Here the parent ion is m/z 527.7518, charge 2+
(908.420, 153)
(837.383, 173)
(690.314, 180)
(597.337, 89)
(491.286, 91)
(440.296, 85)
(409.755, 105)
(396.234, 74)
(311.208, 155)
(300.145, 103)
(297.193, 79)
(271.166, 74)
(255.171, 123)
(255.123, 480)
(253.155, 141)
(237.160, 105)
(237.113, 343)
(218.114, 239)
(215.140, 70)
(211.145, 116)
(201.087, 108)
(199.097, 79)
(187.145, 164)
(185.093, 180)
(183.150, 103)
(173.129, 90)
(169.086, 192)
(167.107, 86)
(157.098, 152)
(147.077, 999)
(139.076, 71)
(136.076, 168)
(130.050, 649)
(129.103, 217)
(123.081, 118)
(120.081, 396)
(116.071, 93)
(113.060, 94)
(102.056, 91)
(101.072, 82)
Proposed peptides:
  KTVMDDFAQ - very likely, 90%
Mods: none
Formula: C45H71N11O16S
Error: +8.5 ppm
Protein's organism: Mus musculus
Fragment assignments: imm Q at 101.07, imm F at 120.08, y1-17 at 130.05, y1 at 147.08, y2-17 at 201.09, y2 at 218.11, b3-18 at 311.21, b6 at 690.31, b7 at 837.38, b8 at 908.42

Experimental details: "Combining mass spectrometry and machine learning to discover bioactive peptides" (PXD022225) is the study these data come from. Organism(s): Mus musculus. Heat-stabilized tissue extracted with 0.5% acetic acid or 6 M urea, 10 kDa MWCO filtration, C8 StageTips, no reduction/alkylation; nano-LC C18 160 min gradient on Q Exactive/QE HF, top6 HCD DDA. Proteolytic digestion was not part of the sample preparation. Fragmentation was carried out by HCD.